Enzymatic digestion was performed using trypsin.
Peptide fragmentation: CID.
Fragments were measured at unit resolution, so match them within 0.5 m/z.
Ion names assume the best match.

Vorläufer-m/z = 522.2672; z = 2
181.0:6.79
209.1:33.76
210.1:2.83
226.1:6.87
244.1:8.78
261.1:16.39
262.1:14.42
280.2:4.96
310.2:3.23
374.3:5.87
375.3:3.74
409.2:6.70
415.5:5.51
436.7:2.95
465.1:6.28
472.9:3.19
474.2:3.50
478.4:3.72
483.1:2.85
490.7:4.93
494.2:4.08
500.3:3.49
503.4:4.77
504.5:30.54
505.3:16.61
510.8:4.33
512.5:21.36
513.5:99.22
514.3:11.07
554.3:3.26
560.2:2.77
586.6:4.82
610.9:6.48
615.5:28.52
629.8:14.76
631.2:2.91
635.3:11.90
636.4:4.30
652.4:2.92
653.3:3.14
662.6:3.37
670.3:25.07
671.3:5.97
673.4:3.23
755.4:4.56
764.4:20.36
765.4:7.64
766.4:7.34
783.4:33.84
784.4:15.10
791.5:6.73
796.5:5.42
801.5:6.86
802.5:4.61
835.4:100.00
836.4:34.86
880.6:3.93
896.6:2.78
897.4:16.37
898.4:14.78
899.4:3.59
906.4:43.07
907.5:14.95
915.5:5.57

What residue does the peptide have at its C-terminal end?
K = lysine.

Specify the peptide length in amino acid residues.
A total of 9 residues.

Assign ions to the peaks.
261.1 is y2; 374.3 is y3; 635.3 is y5; 764.4 is y6; 835.4 is y7; 906.4 is y8; 209.1 is b2; 280.2 is b3; 409.2 is b4; 670.3 is b6; 783.4 is b7; 897.4 is b8; 244.1 is y2-NH3; 653.3 is b6-NH3; 181.0 is a2; 513.5 is p-H2O^2; 636.4 is y5 iso1; 671.3 is b6 iso1; 784.4 is b7 iso1; 836.4 is y7 iso1; 907.5 is y8 iso1

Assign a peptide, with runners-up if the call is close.
HAAENFLNK - 99%

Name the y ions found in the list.
y2, y3, y5, y6, y7 and y8.

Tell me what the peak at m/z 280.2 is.
What appears at m/z 280.2 is b3, namely the first 3 residues (HAA), charge 1+.

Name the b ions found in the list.
b2, b3, b4, b6, b7 and b8.